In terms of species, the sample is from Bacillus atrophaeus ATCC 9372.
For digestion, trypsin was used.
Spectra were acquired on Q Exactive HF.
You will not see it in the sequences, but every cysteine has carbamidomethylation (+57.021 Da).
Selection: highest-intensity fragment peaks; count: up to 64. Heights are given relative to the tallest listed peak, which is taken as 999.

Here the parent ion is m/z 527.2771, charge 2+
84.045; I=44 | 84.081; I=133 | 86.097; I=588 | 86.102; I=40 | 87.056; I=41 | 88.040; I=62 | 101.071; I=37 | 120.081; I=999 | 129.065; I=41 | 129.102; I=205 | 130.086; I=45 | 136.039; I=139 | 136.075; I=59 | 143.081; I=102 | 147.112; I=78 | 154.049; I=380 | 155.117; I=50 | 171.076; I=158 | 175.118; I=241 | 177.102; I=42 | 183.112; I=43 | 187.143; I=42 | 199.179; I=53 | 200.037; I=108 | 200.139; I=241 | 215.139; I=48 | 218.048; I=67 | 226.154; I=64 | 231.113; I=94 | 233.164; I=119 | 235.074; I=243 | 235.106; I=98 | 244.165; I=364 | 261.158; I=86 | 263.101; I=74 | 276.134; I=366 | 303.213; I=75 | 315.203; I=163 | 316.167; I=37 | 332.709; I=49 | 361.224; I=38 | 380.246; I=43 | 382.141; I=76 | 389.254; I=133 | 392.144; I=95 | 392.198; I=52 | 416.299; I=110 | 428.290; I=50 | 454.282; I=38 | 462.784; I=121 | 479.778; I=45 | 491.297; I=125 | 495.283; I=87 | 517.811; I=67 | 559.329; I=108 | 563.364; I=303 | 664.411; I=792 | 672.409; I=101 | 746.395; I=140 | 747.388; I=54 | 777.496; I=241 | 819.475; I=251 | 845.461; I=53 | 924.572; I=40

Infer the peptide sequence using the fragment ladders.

For the precursor at m/z 527.2771 in charge state 2+, the neutral mass is 1052.540 Da.

y ions read from the C-terminal end; the starting point is water plus a proton (19.018):
y1 147.112: +128.094 = K
y2 244.165: +97.053 = P
y3 315.203: +71.038 = A
y4 428.290: +113.087 = L/I
y5 559.329: +131.039 = M
y6 672.409: +113.080 = L/I
y7 819.475: +147.066 = F
Delta (MH+ - last y): 234.07 = possibly M(+15.99) + S

Stepping through the b ions from the N-terminus, beginning from a proton (1.007):
b2 235.074: +234.067 = possibly M(+15.99) + S
b3 382.141: +147.067 = F

Reading, N- to C-terminus: <gap 234.067>FLMLAPK (unresolved stretches are given as masses). Each L may be isoleucine.

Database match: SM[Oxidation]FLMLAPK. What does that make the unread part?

SM[Oxidation] accounts for the 234.067 gap (calc. 234.067).
Its calculated mass is 1052.540 Da, and the precursor gives 1052.540.

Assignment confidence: very high
Matched peaks: 84.081 is imm K-NH3, 86.097 is imm L/I, 120.081 is imm F, 129.102 is y1-H2O, 130.086 is y1-NH3, 147.112 is y1, 171.076 is b2-CH4SO, 226.154 is y2-H2O, 235.074 is b2, 244.165 is y2, 315.203 is y3, 316.167 is internal-MLA, 382.141 is b3, 392.198 is internal-FLM, 428.290 is y4, 559.329 is y5, 672.409 is y6, 819.475 is y7
Probably mixed in: AGFLTFLKR [z=2] - 129.065 is b2, 175.118 is y1, 276.134 is b3, 303.213 is y2, 416.299 is y3, 563.364 is y4, 664.411 is y5, 777.496 is y6